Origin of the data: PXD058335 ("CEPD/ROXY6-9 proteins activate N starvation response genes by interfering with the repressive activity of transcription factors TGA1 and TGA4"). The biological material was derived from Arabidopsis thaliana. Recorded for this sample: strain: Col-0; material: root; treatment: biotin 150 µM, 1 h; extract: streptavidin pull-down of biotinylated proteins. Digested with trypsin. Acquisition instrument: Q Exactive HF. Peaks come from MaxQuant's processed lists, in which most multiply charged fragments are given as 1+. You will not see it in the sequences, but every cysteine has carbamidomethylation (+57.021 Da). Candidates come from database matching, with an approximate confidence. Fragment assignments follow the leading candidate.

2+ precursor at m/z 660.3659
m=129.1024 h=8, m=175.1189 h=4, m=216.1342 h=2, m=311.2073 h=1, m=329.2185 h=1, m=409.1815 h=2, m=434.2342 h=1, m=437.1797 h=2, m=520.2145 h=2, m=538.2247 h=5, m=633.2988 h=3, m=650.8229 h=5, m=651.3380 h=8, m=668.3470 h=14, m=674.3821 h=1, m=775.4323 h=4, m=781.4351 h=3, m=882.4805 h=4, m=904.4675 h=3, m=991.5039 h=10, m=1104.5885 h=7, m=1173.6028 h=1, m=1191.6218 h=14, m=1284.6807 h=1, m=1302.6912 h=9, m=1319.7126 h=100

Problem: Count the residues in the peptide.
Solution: Residues: 11.

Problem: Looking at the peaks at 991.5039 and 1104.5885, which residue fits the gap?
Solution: Delta = 113.0846; match: leucine or isoleucine (L/I) (residue mass 113.0841).

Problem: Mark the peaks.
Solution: {"prec": 1319.7126, "y10": 1191.6218, "y8": 991.5039, "y9": 1104.5885, "y1": 175.1189, "y6": 775.4323, "y7": 904.4675, "b2": 216.1342, "b3": 329.2185, "y5": 674.3821, "y10-H2O": 1173.6028, "b3-H2O": 311.2073}

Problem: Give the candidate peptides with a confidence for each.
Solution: KSISETEELKR (0.90)

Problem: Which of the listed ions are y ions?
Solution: y1, y5, y6, y7, y8, y9 and y10.

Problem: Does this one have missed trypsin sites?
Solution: Cleavage was missed after K1 and K10, for a total of 2.

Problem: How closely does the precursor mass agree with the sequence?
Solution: Calculation gives m/z 660.3619, hence an error of +6.1 ppm.